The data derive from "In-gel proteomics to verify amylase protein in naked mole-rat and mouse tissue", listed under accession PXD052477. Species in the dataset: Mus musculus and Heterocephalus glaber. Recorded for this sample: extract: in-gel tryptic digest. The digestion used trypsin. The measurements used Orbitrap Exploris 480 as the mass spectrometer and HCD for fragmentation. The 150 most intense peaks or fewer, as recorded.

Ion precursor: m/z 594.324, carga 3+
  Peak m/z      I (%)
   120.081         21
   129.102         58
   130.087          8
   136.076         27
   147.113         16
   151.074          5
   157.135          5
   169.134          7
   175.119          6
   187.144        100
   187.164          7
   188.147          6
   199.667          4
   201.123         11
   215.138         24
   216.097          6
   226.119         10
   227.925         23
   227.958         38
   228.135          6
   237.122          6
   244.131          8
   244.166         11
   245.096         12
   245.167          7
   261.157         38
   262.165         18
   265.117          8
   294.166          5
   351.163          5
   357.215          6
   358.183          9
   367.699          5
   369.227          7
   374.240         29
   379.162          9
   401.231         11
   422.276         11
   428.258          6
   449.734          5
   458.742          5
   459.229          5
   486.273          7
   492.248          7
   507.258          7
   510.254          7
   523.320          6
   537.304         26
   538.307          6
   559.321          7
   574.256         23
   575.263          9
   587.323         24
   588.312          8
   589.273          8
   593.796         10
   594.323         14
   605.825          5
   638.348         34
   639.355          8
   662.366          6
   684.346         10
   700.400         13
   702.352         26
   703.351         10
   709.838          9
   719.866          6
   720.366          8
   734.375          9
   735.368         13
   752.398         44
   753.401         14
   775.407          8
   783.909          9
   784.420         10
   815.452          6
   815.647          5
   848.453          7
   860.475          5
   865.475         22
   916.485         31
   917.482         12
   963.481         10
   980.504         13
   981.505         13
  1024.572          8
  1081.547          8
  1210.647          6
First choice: TIKPM[Oxidation]LTDLNTYLNK, probability 99%
Modifications: oxidation on M5
Peaks accounted for:
- y1, 147.113
- y2, 261.157
- y3, 374.240
- y4, 537.304
- y5, 638.348
- y6, 752.398
- y7, 865.475
- y8, 980.504
- y9, 1081.547
- y12²⁺, 719.866
- y13²⁺, 783.909
- b2, 215.138
- b5, 587.323
- b5²⁺, 294.166
- b6, 700.400
- b7²⁺, 401.231
- b8, 916.485
- b8²⁺, 458.742
- y1-H2O, 129.102
- y1-NH3, 130.087
- y2-NH3, 244.131
- y3-NH3, 357.215
- y6-H2O, 734.375
- y6-NH3, 735.368
- y6-H2O²⁺, 367.699
- y7-NH3, 848.453
- y8-NH3, 963.481
- y13-NH3²⁺, 775.407
- b4-H2O, 422.276
- b5-CH4SO, 523.320
- b7-NH3, 784.420
- b8-H2O²⁺, 449.734
- a2, 187.144
- p-H2O³⁺, 588.312
- p³⁺, 594.323
- NT internal, 216.097
- LN internal, 228.135
- TY-CO internal, 237.122
- PM[Oxidation] internal, 245.096
- TY internal, 265.117
- NTY internal, 379.162
- PM[Oxidation]LT internal, 459.229
- IKPM[Oxidation] internal, 486.273
- LNTY internal, 492.248
- PM[Oxidation]LTD internal, 574.256
- immonium Y, 136.076
- a2 isotope, 188.147
- y4 isotope, 538.307
- PM[Oxidation]LTD internal isotope, 575.263
- y5 isotope, 639.355
- y12²⁺ isotope, 720.366
- y6 isotope, 753.401
- b8 isotope, 917.482
- y8 isotope, 981.505